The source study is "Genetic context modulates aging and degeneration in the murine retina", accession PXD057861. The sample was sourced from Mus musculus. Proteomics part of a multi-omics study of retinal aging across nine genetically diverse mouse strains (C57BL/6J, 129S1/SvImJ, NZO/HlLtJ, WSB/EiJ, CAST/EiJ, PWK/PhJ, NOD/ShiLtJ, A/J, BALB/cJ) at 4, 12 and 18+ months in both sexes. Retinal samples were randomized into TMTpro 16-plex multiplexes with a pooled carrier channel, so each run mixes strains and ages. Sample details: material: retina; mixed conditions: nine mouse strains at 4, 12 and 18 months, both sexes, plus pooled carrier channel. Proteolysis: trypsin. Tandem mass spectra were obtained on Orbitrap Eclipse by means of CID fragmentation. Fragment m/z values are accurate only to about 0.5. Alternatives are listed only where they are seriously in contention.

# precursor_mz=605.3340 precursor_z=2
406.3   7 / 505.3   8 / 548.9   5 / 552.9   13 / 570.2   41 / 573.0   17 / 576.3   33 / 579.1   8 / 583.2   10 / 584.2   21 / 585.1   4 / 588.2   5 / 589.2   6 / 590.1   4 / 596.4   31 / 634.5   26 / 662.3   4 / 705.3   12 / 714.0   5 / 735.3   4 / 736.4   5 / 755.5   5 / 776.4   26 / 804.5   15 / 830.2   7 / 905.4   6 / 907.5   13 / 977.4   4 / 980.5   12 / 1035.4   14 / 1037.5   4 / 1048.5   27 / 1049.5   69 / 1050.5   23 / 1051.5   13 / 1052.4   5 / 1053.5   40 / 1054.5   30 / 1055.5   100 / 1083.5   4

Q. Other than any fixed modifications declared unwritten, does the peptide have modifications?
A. Yes, the peptide has a TMTpro tag on the N-terminus.

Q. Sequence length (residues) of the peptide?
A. Length: 8 residues.

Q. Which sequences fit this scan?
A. [TMTpro]-TVEAAMQR, 99%

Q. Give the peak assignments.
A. 406.3: b1; 576.3: y5; 596.4: precursor-18(2+); 634.5: b3; 705.3: y6 or b4; 776.4: b5; 804.5: y7; 907.5: b6; 1035.4: b7

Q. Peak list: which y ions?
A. y5 and y7.

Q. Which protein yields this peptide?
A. F-box only protein 22 (Fbxo22, Q78JE5), residues 300 to 307.

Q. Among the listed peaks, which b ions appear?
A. b1, b3, b5, b6 and b7.

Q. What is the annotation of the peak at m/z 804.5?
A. The ion observed at m/z 804.5 is y7. It represents the last 7 residues (VEAAMQR), charge 1+.